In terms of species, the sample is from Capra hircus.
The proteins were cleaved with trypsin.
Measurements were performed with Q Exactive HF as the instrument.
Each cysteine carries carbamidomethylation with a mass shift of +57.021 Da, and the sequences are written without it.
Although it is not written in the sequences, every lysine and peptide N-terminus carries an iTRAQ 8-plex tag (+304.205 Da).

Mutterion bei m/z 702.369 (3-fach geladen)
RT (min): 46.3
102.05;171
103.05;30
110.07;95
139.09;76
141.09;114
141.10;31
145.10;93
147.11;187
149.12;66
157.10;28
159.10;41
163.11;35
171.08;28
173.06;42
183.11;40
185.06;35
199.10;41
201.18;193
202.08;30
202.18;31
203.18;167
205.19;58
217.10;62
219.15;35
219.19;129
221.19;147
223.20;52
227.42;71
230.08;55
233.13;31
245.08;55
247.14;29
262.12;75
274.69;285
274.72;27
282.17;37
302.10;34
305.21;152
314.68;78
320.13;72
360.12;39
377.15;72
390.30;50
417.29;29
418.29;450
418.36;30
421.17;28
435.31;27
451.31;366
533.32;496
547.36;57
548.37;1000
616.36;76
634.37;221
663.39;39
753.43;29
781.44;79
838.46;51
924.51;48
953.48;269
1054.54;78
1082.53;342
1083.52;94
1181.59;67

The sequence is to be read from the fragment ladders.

Precursor m/z 702.369, charge 3+, neutral mass 2104.085 Da.

y series, read from the C-terminus, beginning at water plus a proton (19.018):
y1 451.31: +432.29 = K(+304.21)
y2 548.37: +97.06 = P
y3 663.39: +115.02 = D
y5 924.51: +261.12 = a gap (could be F + N, in either order)
Interval from the last y ion to the full peptide (MH+): 1180.58 = a gap (residues unknown)

b ions in order from the N-terminus, measured from a proton (1.007):
b1 418.29: +417.28 = L/I with the terminal +304.21
b2 533.32: +115.03 = tentatively D
b3 634.37: +101.05 = T
b4 781.44: +147.07 = F
b5 838.46: +57.02 = G
b6 953.48: +115.02 = D
b7 1082.53: +129.05 = E
b8 1181.59: +99.06 = V

Combined: L[gap 115.03]TFGDEV[gap 261.12]DPK. These steps give only the mass of each gap. Any L could be I.

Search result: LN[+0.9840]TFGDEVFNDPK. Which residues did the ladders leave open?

Gap 115.03 -> N[+0.9840] (115.027)
Gap 261.12 -> FN (261.111)
Whole peptide: calculated 2104.094 Da, measured 2104.085.

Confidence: 99%
Assigned peaks:
y1	451.31
y2	548.37
y2(2+)	274.69
y3	663.39
y5	924.51
b1	418.29
b2	533.32
b3	634.37
b4	781.44
b5	838.46
b6	953.48
b7	1082.53
b8	1181.59
b3-H2O	616.36
a1	390.30
int GD	173.06
int VF	247.14
int FN	262.12
int GDE	302.10
int FND	377.15
int N[+0.9840]TFG	421.17
E immonium	102.05
whole tag	305.21